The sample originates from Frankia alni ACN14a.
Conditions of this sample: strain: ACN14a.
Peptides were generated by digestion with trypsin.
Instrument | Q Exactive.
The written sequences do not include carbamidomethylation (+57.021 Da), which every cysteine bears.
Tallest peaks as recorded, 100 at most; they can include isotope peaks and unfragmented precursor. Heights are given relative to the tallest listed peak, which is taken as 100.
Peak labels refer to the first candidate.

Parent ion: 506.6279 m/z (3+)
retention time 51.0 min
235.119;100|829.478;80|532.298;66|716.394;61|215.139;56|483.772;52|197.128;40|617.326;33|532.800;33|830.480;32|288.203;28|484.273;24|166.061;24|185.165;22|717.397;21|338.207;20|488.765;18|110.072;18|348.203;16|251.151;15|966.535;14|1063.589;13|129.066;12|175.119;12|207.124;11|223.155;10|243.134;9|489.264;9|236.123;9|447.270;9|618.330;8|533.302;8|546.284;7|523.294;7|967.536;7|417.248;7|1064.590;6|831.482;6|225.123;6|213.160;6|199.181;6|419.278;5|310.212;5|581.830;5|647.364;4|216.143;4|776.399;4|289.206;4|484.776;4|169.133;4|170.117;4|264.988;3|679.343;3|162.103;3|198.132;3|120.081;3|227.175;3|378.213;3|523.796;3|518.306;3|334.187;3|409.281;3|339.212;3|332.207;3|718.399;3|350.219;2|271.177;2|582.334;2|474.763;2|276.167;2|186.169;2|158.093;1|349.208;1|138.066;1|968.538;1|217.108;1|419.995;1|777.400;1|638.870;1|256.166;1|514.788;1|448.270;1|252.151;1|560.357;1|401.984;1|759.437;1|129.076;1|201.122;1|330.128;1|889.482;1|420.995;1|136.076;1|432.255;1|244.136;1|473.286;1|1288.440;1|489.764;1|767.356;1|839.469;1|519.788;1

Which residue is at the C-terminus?
R, arginine.

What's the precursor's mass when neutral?
The neutral mass is 1516.862 Da, from (m/z − 1.00728) × 3.

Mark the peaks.
ion	m/z
y1+ +R	175.119
y2+ +I	288.203
y3+ +E	417.248
y4+ +E	546.284
y5+ +A	617.326
y6+ +V	716.394
y7+ +L	829.478
y8+ +H	966.535
y8++	483.772
y9+ +P	1063.589
y9++	532.298
y10++ +V	581.830
b2+ +EI	243.134
y1-NH3+	158.093
y2-NH3+	271.177
y8-H2O++	474.763
y9-H2O++	523.294
b2-H2O+	225.123
b3-H2O+	338.207
a2+	215.139
parent++	759.437
internal-VP-CO	169.133
internal-LV-CO	185.165
internal-VP	197.128
internal-IL-CO	199.181
internal-PH-CO	207.124
internal-LV	213.160
internal-HL-CO	223.155
internal-IL	227.175
internal-PH	235.119
internal-HL	251.151
internal-LVP	310.212
internal-AEE	330.128
internal-VPH	334.187
internal-PHL	348.203
internal-HLV	350.219
internal-LVPH	447.270
internal-PHLVA	518.306
imm. H	110.072
internal-LV-CO isotope	186.169
internal-VP isotope	198.132
a2+ isotope	216.143
internal-PH isotope	236.123
b2+ isotope	244.136
y2+ isotope	289.206
b3-H2O+ isotope	339.212
internal-PHL isotope	349.208
internal-LVPH isotope	448.270
y8++ isotope	484.273
y8++ 2nd isotope	484.776
y9-H2O++ isotope	523.796
y9++ isotope	532.800
y9++ 2nd isotope	533.302
y10++ isotope	582.334
y5+ isotope	618.330
y6+ isotope	717.397
y6+ 2nd isotope	718.399
y7+ isotope	830.480
y7+ 2nd isotope	831.482
y8+ isotope	967.536
y8+ 2nd isotope	968.538
y9+ isotope	1064.590

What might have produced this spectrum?
EILVPHLVAEEIR (confident)

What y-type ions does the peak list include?
y1, y2, y3, y4, y5, y6, y7, y8, y9 and y10.

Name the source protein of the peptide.
Lysine--tRNA ligase (lysS, Q0RPT6), residues 47 to 59.

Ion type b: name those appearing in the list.
b2.